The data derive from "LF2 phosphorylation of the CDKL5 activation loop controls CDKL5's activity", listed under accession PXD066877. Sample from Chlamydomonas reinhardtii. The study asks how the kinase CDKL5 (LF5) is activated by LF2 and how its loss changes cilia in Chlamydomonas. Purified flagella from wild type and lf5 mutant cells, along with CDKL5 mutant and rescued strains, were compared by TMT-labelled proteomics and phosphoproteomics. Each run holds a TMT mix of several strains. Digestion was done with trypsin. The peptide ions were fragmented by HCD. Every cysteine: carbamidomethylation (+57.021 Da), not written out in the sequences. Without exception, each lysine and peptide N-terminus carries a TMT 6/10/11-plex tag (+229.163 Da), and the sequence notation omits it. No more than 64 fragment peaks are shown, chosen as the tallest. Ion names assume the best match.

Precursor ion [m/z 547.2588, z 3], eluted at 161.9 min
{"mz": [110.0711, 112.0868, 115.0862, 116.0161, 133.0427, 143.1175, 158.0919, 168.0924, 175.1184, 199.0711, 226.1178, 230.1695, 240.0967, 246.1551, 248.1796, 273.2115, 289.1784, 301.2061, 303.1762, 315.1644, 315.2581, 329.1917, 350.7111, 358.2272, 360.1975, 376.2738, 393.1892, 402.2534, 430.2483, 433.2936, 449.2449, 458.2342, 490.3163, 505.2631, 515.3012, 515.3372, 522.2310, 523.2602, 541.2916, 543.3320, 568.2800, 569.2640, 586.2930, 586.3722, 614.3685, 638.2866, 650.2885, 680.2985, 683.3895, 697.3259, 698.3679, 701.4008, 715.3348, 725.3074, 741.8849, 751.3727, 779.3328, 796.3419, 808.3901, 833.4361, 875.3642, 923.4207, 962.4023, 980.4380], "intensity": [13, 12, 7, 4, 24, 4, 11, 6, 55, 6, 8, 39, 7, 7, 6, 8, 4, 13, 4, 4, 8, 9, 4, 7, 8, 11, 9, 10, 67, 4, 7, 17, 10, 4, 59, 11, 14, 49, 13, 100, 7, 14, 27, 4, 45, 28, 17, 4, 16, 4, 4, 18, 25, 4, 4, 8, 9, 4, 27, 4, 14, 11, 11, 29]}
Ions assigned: y1 +R (175.1184), y2 +A (246.1551), y3 +M[Oxidation] (393.1892), y4 +E (522.2310), y5 +Q (650.2885), y6 +E (779.3328), b1 +A (301.2061), b2 +E (430.2483), b3 +L (543.3320), b4 +A (614.3685), b5 +S (701.4008), y1-NH3 (158.0919), y3-CH4SO (329.1917), y4-CH4SO (458.2342), y5-CH4SO (586.2930), y6-CH4SO (715.3348), y7-CH4SO (875.3642), y8-CH4SO (962.4023), b5-H2O (683.3895), a1 (273.2115), a2 (402.2534), a3 (515.3372), a4 (586.3722), imm R-NH3 (112.0868), imm C(cam) (133.0427), intact tag (230.1695)
ID: AELASCEQEM[Oxidation]AR
Confidence in the match: secure
Runners-up: none in contention
Modified residues: oxidation on M10
Chemical formula: C62[13C]4H111N18[15N]O25S2
Calculated monoisotopic mass: 1638.7544 Da
Precursor error: +0.1 ppm
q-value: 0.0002
Measured neutral mass: 1638.755 Da